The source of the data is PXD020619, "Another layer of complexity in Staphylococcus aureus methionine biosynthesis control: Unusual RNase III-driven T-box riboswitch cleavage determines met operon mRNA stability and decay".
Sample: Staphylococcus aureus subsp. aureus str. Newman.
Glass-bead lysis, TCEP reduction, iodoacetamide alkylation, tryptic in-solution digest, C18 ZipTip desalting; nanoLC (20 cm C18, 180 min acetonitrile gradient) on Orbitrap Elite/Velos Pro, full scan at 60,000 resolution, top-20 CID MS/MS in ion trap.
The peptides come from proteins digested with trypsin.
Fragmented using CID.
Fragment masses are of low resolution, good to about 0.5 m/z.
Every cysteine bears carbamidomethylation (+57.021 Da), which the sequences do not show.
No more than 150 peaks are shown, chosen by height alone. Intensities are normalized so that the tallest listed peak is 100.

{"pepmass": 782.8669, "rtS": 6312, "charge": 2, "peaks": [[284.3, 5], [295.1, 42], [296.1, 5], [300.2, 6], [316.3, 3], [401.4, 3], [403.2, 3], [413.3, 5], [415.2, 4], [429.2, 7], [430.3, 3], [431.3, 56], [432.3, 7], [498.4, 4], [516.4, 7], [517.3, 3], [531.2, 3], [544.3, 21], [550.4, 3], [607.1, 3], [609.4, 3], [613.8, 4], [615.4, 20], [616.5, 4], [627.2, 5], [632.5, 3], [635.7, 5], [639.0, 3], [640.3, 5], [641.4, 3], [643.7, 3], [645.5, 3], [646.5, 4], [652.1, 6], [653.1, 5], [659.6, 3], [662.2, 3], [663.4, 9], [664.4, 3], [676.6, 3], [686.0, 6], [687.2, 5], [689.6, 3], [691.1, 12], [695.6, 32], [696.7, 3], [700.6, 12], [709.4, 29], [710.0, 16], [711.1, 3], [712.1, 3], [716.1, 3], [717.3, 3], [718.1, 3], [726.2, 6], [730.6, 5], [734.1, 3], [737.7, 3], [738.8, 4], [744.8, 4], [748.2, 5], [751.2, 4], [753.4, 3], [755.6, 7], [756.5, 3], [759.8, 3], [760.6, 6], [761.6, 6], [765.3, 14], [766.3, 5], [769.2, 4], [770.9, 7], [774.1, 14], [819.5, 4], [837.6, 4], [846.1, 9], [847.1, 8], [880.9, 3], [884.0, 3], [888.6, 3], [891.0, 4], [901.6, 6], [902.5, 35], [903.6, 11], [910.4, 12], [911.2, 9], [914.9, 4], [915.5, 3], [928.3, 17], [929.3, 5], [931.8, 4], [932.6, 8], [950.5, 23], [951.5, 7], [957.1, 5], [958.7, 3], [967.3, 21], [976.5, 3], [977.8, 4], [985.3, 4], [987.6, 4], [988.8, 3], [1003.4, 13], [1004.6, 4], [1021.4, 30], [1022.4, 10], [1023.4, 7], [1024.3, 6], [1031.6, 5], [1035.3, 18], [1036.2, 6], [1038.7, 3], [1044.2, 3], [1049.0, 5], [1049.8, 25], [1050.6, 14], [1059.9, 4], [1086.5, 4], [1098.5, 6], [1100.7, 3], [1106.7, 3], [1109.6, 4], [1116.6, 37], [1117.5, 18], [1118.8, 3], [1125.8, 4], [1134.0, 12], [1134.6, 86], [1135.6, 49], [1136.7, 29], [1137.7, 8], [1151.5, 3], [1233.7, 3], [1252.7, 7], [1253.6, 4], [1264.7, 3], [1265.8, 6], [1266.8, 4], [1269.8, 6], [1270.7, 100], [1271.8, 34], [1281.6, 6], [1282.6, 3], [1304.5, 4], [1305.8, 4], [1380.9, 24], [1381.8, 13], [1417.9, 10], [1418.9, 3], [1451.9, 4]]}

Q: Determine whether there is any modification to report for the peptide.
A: Yes, this peptide has a heavy SILAC label on K12.

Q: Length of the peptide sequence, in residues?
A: Number of residues: 14.

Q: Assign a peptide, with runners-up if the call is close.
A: IADESFDGDALK[+8.0142]FE
Confidence in the match: 0.99

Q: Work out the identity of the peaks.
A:
y2 295.1
y3 431.3
y4 544.3
y5 615.4
y6 730.6
y8 902.5
y9 1049.8
y12 1380.9
y12 2+ 691.1
b3 300.2
b4 429.2
b5 516.4
b6 663.4
b9 950.5
b10 1021.4
b11 1134.6
b12 1270.7
b13 1417.9
y3-H2O 413.3
y9-H2O 1031.6
b5-H2O 498.4
b10-H2O 1003.4
b11-H2O 1116.6
b12-H2O 1252.7
a4 401.4
precursor-H2O 2+ 774.1
b4 M+1 430.3
y3 M+1 432.3
b5 M+1 517.3
y5 M+1 616.5
b6 M+1 664.4
y8 M+1 903.6
b9 M+1 951.5
b10-H2O M+1 1004.6
b10 M+1 1022.4
y9 M+1 1050.6
b11-H2O M+1 1117.5
b11 M+1 1135.6
b12 M+1 1271.8
y12 M+1 1381.8
b13 M+1 1418.9